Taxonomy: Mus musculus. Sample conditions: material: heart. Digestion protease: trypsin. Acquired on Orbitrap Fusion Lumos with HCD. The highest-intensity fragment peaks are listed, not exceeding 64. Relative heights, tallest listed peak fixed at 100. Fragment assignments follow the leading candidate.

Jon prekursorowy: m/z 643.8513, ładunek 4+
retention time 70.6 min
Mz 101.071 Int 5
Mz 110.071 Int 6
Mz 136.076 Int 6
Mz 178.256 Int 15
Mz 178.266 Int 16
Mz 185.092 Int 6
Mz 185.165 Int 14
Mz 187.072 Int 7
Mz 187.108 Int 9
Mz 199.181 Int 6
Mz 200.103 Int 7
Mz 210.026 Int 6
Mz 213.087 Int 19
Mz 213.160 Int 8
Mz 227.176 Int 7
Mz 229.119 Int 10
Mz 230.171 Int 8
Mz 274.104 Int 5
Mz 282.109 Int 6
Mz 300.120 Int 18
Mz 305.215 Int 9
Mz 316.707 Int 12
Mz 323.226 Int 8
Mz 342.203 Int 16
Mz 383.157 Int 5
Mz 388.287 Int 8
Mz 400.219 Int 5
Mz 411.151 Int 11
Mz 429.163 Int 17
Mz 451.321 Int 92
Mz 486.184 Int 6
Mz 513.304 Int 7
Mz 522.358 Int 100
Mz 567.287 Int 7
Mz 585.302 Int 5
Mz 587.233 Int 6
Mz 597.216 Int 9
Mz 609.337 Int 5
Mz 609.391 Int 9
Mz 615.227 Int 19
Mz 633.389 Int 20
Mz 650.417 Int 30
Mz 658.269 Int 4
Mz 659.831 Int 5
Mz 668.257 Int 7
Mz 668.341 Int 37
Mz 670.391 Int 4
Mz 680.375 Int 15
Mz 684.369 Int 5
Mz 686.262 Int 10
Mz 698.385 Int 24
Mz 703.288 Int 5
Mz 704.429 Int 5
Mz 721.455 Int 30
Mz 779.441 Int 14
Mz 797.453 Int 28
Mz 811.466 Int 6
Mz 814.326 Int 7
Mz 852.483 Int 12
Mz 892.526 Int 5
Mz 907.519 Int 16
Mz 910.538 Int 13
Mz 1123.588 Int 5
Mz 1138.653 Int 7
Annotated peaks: 451.321 -> y1 +K[+304.2071], 522.358 -> y2 +A, 650.417 -> y3 +Q, 721.455 -> y4 +A, 907.519 -> y6 +GE, 1123.588 -> y8 +SE, 668.341 -> y10(2+) +PD, 213.160 -> b2 +LV, 698.385 -> b8, 797.453 -> b9 +V, 910.538 -> b10 +L, 1138.653 -> b12 +LD, 633.389 -> y3-17, 704.429 -> y4-17, 659.831 -> y10-17(2+), 609.337 -> b7-18, 680.375 -> b8-18, 779.441 -> b9-18, 892.526 -> b10-18, 185.165 -> a2, 670.391 -> a8, 185.092 -> int. PD-28, 187.072 -> int. EG, 199.181 -> int. LL-28, 200.103 -> int. AQ, 213.087 -> int. PD, 227.176 -> int. LL, 229.119 -> int. LD, 274.104 -> int. SEG, 282.109 -> int. PDS-18, 300.120 -> int. PDS, 342.203 -> int. LLD, 429.163 -> int. PDSE, 486.184 -> int. PDSEG, 615.227 -> int. PDSEGE, 101.071 -> immonium Q, 305.215 -> whole tag
Candidate sequences:
* LVGQGATAVLLDVPDSEGEAQAK[+304.2071]	99%
PTMs: a TMTpro tag on K23
Calculated mass: 2571.3717 Da
Precursor error: +1.7 ppm
Intensity explained: 75%
Backbone bonds with an ion: 12 of 22
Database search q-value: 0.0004
Organism: Mus musculus
Neutral mass: 2571.376 Da
Order not shown by the fragments: L1-V2, G3-A8, L11-D12, P14-D15, S16-E17, G18-E19